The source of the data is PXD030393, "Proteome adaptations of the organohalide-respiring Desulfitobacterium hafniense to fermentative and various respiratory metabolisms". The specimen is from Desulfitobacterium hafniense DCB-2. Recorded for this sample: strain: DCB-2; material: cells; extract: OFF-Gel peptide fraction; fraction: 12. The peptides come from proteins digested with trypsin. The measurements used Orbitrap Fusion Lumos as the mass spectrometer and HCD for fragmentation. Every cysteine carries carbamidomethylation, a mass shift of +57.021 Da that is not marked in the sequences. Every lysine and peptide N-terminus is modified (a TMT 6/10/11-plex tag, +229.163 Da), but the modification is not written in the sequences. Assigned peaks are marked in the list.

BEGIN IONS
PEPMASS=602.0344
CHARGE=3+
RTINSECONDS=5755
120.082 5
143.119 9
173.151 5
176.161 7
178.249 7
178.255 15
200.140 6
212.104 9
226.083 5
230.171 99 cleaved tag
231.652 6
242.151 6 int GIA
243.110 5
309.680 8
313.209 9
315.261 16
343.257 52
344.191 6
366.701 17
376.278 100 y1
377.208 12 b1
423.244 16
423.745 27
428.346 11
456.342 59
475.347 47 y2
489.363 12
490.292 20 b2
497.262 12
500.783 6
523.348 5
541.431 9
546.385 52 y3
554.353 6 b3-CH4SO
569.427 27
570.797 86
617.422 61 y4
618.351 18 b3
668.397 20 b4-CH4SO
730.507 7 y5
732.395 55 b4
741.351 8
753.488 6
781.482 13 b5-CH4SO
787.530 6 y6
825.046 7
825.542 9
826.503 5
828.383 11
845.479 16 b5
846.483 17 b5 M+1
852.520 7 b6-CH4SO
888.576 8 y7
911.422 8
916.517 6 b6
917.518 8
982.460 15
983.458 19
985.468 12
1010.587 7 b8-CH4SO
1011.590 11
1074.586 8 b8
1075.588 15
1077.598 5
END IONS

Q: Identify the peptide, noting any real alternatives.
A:
#1 M[+15.9949]IQNLATGIAAVK (0.99)